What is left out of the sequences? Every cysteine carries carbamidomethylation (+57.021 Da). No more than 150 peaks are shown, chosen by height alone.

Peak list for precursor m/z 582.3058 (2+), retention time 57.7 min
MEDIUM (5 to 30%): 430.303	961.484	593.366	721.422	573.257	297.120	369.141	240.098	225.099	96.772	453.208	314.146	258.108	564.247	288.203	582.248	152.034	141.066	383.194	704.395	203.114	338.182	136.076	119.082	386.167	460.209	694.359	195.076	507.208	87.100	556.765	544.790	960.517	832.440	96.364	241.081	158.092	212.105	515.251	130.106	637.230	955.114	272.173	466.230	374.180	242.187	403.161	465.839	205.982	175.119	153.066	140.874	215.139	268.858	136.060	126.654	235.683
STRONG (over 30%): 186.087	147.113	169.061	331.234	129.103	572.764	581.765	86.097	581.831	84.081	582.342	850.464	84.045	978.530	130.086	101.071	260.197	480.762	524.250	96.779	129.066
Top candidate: GQQEQYVALK [almost certain]
Error: -1.0 ppm; Share of listed intensity explained: 59%; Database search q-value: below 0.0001; Taxon: Escherichia coli; Order taken from the database: G1-Q2
Annotation:
mz,ion
84.045,imm(E-H2O)
84.081,imm(K-NH3)
86.097,imm(L/I)
87.100,imm(L/I) iso1
101.071,imm(Q)
129.103,y1-H2O
130.086,y1-NH3
130.106,y1-H2O iso1
136.076,imm(Y)
147.113,y1
158.092,a2
169.061,b2-NH3
186.087,b2
240.098,QE-H2O internal
242.187,y2-H2O
258.108,QE internal
260.197,y2
297.120,b3-NH3
314.146,b3
331.234,y3
386.167,QQE internal
430.303,y4
480.762,y8-H2O++
544.790,y9-H2O++
593.366,y5
704.395,y6-NH3
721.422,y6
850.464,y7
960.517,y8-H2O
978.530,y8

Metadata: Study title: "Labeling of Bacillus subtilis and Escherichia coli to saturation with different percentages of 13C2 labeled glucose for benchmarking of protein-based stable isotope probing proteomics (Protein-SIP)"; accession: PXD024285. Species listed for the study: Escherichia coli and Bacillus subtilis subsp. subtilis 6051-HGW. Recorded for this sample: strain: K12; material: cells; medium: M9 minimal medium with glucose; treatment: glucose-2-13C labeling; dose: 0% 13C2 glucose (natural abundance). Enzyme used for proteolysis: trypsin. Instrument = Q Exactive Plus; fragmentation = HCD.